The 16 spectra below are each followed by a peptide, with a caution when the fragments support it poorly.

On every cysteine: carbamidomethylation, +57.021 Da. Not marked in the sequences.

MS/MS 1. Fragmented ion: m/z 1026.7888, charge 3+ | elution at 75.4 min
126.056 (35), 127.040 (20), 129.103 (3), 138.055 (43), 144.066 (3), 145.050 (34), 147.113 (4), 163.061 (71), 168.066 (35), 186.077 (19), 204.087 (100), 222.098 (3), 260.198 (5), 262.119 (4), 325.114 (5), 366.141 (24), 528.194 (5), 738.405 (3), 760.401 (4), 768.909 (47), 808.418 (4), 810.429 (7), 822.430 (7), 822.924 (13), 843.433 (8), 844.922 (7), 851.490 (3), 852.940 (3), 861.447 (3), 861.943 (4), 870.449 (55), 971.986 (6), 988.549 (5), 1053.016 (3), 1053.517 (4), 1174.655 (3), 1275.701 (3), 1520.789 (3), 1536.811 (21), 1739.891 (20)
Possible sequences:
1) N[Glycan:HexNAc2Hex7]FTSVHLSYVELK as its M+1 isotope (90%)
Protein match: Cell surface hyaluronidase CEMIP2 (CEMIP2, Q9UHN6)
Peak assignments:
ion	m/z
y1	147.11
y2	260.20
y6	738.41
y7	851.49
y8	988.55
y10	1174.66
y11	1275.70
b2	262.12
y1-H2O	129.10
HexNAc fragment oxonium	138.06
HexNAc fragment oxonium	144.07
HexNAc-2H2O oxonium	168.07
HexNAc-H2O oxonium	186.08
HexNAc oxonium	204.09
HexHexNAc oxonium	366.14
Hex2HexNAc oxonium	528.19
Y0 2+	768.91
Y1 2+	870.45
Y2 2+	971.99
Y3 2+	1053.02
Y0	1536.81
Y1	1739.89
Y3 2+ iso1	1053.52

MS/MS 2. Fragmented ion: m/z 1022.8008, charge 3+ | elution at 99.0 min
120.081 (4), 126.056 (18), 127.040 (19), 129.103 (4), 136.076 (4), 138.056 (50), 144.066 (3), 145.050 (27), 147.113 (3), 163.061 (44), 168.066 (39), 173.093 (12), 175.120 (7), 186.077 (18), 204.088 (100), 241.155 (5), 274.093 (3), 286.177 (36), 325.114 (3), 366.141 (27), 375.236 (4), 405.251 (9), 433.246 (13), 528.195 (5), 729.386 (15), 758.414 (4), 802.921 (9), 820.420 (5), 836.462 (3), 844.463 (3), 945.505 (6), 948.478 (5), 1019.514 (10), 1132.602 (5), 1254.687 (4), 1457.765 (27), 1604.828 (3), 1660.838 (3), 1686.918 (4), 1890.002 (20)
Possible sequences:
1) TALFPDLLAQGN[Glycan:HexNAc2Hex6]ASLR as its M+1 isotope (90%)
Protein match: CD276 antigen (CD276, Q5ZPR3)
Peak assignments:
ion	m/z
y1	175.12
y3	375.24
y12	1254.69
b2	173.09
b3	286.18
b4	433.25
b7	758.41
a4	405.25
HexNAc fragment oxonium	138.06
HexNAc fragment oxonium	144.07
HexNAc-2H2O oxonium	168.07
HexNAc-H2O oxonium	186.08
HexNAc oxonium	204.09
HexHexNAc oxonium	366.14
Hex2HexNAc oxonium	528.20
Y1 2+	945.51
Y0	1686.92
Y1	1890.00
imm(F)	120.08

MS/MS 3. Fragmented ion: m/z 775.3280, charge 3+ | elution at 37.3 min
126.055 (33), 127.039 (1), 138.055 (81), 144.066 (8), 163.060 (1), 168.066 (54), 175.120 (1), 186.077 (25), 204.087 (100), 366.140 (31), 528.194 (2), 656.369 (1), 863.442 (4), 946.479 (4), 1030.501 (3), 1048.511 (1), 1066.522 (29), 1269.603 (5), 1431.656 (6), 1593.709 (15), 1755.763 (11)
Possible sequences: no peptide assigned

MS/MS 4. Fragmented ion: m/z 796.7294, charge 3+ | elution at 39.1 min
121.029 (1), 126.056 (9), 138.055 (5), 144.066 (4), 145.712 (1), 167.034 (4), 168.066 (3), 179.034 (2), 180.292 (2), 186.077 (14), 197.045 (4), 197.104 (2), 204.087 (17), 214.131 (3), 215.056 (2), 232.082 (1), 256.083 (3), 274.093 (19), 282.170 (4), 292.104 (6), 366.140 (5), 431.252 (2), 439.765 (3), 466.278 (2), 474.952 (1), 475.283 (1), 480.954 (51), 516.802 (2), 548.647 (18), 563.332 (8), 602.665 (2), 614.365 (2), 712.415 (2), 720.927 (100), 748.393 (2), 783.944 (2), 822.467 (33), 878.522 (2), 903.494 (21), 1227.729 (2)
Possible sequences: unidentified

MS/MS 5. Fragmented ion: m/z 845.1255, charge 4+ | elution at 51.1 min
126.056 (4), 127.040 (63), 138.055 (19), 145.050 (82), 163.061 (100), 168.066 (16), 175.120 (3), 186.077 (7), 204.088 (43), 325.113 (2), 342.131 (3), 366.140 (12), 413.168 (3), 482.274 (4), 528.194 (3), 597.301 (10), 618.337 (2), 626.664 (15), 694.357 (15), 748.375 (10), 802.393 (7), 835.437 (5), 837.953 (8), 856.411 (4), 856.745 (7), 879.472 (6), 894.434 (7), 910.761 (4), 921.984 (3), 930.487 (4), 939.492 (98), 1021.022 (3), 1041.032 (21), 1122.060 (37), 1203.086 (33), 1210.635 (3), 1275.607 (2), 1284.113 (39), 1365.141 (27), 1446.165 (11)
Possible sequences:
1) LRPDDSKN[Glycan:HexNAc2Hex8]FSIQVR (90%)
Precursor mass error: +2.0 ppm
Protein match: Integrin beta-3 (ITGB3, P05106)
Peak assignments:
ion	m/z
y1	175.12
b4	482.27
b5	597.30
y12-H2O 2+	694.36
HexNAc fragment oxonium	138.06
HexNAc-2H2O oxonium	168.07
HexNAc-H2O oxonium	186.08
HexNAc oxonium	204.09
HexHexNAc oxonium	366.14
Hex2HexNAc oxonium	528.19
Y1 3+	626.66
Y3 3+	748.38
Y4 3+	802.39
Y0 2+	837.95
Y5 3+	856.41
Y1 2+	939.49
Y2 2+	1041.03
Y3 2+	1122.06
Y4 2+	1203.09
Y5 2+	1284.11
Y5 3+ iso1	856.75

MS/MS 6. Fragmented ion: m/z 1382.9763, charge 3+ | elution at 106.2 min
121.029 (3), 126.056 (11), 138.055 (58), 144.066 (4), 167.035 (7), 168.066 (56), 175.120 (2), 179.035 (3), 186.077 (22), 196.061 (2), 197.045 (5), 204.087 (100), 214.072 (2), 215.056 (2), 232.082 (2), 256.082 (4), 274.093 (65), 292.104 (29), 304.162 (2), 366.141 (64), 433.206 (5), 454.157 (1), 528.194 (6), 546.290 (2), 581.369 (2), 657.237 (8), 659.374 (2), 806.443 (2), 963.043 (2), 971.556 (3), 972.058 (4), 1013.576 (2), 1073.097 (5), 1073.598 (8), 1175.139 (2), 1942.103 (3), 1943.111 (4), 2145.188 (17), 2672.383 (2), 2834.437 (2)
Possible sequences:
1) VPVTLALNNTLFLIEER, glycosylated (about 2205 Da of glycan, composition uncertain) (90%)
Peak assignments:
ion	m/z
y1	175.12
y2	304.16
y3	433.21
y4	546.29
y5	659.37
y6	806.44
b6	581.37
HexNAc fragment oxonium	138.06
HexNAc fragment oxonium	144.07
HexNAc-2H2O oxonium	168.07
HexNAc-H2O oxonium	186.08
HexNAc oxonium	204.09
NeuAc-H2O oxonium	274.09
NeuAc oxonium	292.10
HexHexNAc oxonium	366.14
Hex2HexNAc oxonium	528.19
HexHexNAcNeuAc oxonium	657.24
Y0 2+	971.56
Y1 2+	1073.10
Y0	1942.10
Y1	2145.19
Y4	2672.38
Y5	2834.44
Y0 2+ iso1	972.06
Y1 2+ iso1	1073.60
Y0 iso1	1943.11

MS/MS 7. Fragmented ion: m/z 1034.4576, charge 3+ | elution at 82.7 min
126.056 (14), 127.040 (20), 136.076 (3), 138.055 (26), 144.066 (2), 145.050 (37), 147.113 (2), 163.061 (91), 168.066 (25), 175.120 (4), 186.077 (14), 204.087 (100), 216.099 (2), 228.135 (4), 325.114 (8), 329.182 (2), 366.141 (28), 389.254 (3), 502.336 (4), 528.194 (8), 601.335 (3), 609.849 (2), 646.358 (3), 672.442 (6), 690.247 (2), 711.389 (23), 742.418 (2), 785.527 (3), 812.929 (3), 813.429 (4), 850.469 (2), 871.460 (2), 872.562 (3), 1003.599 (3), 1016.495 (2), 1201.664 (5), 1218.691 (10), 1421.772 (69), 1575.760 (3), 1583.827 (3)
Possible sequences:
1) TNMSLGLILTR, glycosylated (about 1882 Da of glycan, composition uncertain), taking the precursor as the M+1 isotope peak (90%)
Peak assignments:
ion	m/z
y1	175.12
y3	389.25
y4	502.34
y6	672.44
y7	785.53
y8	872.56
y9	1003.60
b2	216.10
HexNAc fragment oxonium	138.06
HexNAc fragment oxonium	144.07
HexNAc-2H2O oxonium	168.07
HexNAc-H2O oxonium	186.08
HexNAc oxonium	204.09
HexHexNAc oxonium	366.14
Hex2HexNAc oxonium	528.19
Y0 2+	609.85
Y1 2+	711.39
Y2 2+	812.93
Y0	1218.69
Y1	1421.77
Y2 2+ iso1	813.43

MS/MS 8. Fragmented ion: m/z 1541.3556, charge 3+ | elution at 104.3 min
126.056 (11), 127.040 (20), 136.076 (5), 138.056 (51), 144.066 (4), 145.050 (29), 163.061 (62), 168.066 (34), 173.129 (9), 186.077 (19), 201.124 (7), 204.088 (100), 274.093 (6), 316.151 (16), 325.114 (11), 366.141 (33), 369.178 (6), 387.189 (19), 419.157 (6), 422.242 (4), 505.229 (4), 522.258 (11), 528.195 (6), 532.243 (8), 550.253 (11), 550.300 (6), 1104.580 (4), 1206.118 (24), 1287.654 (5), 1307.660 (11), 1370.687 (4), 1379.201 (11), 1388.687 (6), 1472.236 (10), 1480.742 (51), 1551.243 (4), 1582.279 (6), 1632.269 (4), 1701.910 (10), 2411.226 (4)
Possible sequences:
1) SLDAYPILNQAQALENHTEVQFQK, glycosylated (about 1865 Da of glycan, composition uncertain) (90%)
Peak assignments:
ion	m/z
y3	422.24
y4	550.30
y19 2+	1104.58
b2	201.12
b3	316.15
b4	387.19
b5	550.25
b4-H2O	369.18
b5-H2O	532.24
a2	173.13
a5	522.26
HexNAc fragment oxonium	138.06
HexNAc fragment oxonium	144.07
HexNAc-2H2O oxonium	168.07
HexNAc-H2O oxonium	186.08
HexNAc oxonium	204.09
HexHexNAc oxonium	366.14
Hex2HexNAc oxonium	528.20
Y0 2+	1379.20
Y1 2+	1480.74
Y2 2+	1582.28
imm(Y)	136.08

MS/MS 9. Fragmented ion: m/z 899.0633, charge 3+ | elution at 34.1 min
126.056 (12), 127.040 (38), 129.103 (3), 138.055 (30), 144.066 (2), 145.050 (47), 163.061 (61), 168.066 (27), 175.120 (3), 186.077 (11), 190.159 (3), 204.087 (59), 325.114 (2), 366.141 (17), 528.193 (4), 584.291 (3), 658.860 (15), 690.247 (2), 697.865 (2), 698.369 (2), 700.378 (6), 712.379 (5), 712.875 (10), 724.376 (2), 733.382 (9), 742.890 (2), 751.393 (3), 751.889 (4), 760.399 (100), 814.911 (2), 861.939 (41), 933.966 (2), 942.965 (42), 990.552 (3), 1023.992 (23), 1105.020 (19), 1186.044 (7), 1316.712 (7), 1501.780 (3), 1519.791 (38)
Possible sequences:
1) KLN[Glycan:HexNAc2Hex6]YTLSQGHR (90%)
Precursor mass error: -2.7 ppm
Protein match: Aminopeptidase N (ANPEP, P15144)
Peak assignments:
ion	m/z
y1	175.12
y5	584.29
HexNAc fragment oxonium	138.06
HexNAc fragment oxonium	144.07
HexNAc-2H2O oxonium	168.07
HexNAc-H2O oxonium	186.08
HexNAc oxonium	204.09
HexHexNAc oxonium	366.14
Hex2HexNAc oxonium	528.19
Y0 2+	658.86
Y1 2+	760.40
Y2 2+	861.94
Y3 2+	942.97
Y4 2+	1023.99
Y5 2+	1105.02
Y0	1316.71
Y1	1519.79

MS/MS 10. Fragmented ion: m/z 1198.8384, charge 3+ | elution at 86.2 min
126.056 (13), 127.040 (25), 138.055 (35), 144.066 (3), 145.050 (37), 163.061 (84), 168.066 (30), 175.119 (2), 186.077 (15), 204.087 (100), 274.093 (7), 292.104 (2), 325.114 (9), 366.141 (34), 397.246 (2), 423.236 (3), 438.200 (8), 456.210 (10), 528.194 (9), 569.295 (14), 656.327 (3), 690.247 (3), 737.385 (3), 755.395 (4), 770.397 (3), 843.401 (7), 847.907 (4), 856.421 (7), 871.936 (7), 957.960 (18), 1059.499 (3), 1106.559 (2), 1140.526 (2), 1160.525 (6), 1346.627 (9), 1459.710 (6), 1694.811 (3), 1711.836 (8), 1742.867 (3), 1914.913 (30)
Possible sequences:
1) GDPSVISVNGTDFTFR carrying about 1882 Da of N-glycan of unsettled composition, taking the precursor as the M+1 isotope peak (90%)
Peak assignments:
ion	m/z
y1	175.12
y3	423.24
y7	843.40
y14 2+	770.40
b5	456.21
b6	569.30
b7	656.33
b8	755.40
b5-H2O	438.20
b8-H2O	737.39
HexNAc fragment oxonium	138.06
HexNAc fragment oxonium	144.07
HexNAc-2H2O oxonium	168.07
HexNAc-H2O oxonium	186.08
HexNAc oxonium	204.09
NeuAc-H2O oxonium	274.09
NeuAc oxonium	292.10
HexHexNAc oxonium	366.14
Hex2HexNAc oxonium	528.19
Y0 2+	856.42
Y1 2+	957.96
Y2 2+	1059.50
Y3 2+	1140.53
Y0	1711.84
Y1	1914.91
internal-PSVI	397.25

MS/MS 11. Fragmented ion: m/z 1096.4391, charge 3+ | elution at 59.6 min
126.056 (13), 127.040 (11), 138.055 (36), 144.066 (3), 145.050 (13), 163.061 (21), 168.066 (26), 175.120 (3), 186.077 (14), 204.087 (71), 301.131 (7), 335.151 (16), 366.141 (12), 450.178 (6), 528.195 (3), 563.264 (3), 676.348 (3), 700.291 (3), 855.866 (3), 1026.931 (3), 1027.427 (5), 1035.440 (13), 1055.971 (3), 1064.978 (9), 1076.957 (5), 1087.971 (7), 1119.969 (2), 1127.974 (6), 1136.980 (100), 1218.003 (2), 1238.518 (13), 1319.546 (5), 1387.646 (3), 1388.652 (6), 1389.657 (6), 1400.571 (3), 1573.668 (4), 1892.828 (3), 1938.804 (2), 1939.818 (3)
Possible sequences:
1) GN[Glycan:HexNAc2Hex5]STHGCSSEETFLIDCR as its M+1 isotope (90%)
Protein match: Urokinase plasminogen activator surface receptor (PLAUR, Q03405)
Peak assignments:
ion	m/z
y1	175.12
y2	335.15
y3	450.18
y4	563.26
y5	676.35
y13	1573.67
y14 2+	855.87
HexNAc fragment oxonium	138.06
HexNAc fragment oxonium	144.07
HexNAc-2H2O oxonium	168.07
HexNAc-H2O oxonium	186.08
HexNAc oxonium	204.09
HexHexNAc oxonium	366.14
Hex2HexNAc oxonium	528.20
Y0 2+	1035.44
Y1 2+	1136.98
Y2 2+	1238.52
Y3 2+	1319.55
Y4 2+	1400.57

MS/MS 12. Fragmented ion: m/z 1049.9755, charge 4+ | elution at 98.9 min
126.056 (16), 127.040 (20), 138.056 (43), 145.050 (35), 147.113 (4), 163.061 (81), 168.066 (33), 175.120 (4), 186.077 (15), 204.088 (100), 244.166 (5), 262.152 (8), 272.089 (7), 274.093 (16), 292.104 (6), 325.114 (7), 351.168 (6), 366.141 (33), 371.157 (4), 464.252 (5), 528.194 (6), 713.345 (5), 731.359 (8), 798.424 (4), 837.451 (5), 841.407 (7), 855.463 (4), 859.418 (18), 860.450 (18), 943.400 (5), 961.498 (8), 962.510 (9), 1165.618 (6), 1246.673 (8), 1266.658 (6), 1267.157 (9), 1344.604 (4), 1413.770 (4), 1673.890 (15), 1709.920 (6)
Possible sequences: none found

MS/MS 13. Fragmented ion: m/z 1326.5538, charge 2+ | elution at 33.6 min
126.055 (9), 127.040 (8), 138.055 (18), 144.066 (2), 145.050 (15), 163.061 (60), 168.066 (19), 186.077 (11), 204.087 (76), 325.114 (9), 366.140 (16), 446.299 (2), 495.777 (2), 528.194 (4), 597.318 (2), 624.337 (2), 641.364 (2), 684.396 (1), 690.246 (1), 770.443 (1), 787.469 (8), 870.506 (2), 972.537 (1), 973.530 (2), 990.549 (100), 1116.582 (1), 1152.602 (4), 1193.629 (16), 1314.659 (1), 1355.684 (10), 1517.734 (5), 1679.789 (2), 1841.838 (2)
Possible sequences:
1) NN[Glycan:HexNAc2Hex9]ISLVK (90%)
Precursor mass error: -0.4 ppm
Protein match: Cell surface hyaluronidase CEMIP2 (CEMIP2, Q9UHN6)
Peak assignments:
ion	m/z
y4	446.30
b6	641.36
b6-NH3	624.34
HexNAc fragment oxonium	138.06
HexNAc fragment oxonium	144.07
HexNAc-2H2O oxonium	168.07
HexNAc-H2O oxonium	186.08
HexNAc oxonium	204.09
HexHexNAc oxonium	366.14
Y1 2+	495.78
Hex2HexNAc oxonium	528.19
Y2 2+	597.32
Y0	787.47
Y1	990.55
Y2	1193.63
Y3	1355.68
Y4	1517.73
Y5	1679.79

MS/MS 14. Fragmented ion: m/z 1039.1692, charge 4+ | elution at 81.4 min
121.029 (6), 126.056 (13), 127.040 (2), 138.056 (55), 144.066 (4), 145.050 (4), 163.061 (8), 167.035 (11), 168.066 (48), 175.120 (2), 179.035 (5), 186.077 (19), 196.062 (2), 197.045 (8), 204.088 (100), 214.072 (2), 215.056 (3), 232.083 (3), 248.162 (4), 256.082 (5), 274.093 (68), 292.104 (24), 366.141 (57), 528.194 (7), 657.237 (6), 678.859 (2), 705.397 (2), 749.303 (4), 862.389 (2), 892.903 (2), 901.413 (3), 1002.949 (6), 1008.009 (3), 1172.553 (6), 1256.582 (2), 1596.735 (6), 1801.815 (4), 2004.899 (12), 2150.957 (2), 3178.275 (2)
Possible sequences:
1) TAVN[Glycan:HexNAc4Hex5Fuc1NeuAc2]CSSDFDACLITK as its M+1 isotope (90%)
Protein match: CD59 glycoprotein (CD59, P13987)
Peak assignments:
ion	m/z
y2	248.16
y6	705.40
y11	1256.58
HexNAc fragment oxonium	138.06
HexNAc fragment oxonium	144.07
HexNAc-2H2O oxonium	168.07
HexNAc-H2O oxonium	186.08
HexNAc oxonium	204.09
NeuAc-H2O oxonium	274.09
NeuAc oxonium	292.10
HexHexNAc oxonium	366.14
Hex2HexNAc oxonium	528.19
HexHexNAcNeuAc oxonium	657.24
Y0 2+	901.41
Y1 2+	1002.95
Y0	1801.82
Y1	2004.90
Y1+Fuc	2150.96

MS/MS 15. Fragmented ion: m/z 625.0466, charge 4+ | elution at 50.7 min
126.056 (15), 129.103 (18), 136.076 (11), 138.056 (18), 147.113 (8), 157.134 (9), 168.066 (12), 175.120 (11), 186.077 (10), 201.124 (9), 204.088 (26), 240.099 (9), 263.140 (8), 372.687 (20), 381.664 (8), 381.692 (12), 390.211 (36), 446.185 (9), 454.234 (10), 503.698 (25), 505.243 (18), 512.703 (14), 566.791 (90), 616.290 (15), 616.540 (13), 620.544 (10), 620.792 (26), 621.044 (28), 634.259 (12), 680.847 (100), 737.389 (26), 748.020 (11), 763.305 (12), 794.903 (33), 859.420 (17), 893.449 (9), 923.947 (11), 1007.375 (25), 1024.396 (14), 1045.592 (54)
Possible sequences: unidentified

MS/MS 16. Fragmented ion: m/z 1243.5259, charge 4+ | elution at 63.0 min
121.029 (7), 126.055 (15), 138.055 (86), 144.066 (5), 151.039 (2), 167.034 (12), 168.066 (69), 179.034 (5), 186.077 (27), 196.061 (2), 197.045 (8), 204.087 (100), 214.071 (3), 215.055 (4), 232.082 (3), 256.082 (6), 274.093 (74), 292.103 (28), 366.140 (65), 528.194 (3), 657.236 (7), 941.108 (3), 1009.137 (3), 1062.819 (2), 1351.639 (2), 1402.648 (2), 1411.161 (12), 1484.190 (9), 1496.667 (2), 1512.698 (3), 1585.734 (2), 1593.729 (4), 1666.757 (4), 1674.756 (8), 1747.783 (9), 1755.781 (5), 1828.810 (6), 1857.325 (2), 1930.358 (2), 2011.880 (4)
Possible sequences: unidentified

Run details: Material from Homo sapiens was analysed. Sample details: strain: A375 melanoma cell line; material: cells; extract: streptavidin enrichment of biotinylated proteins. Proteolysis was carried out with trypsin. The mass spectrometer used was Q Exactive, with HCD as the fragmentation method.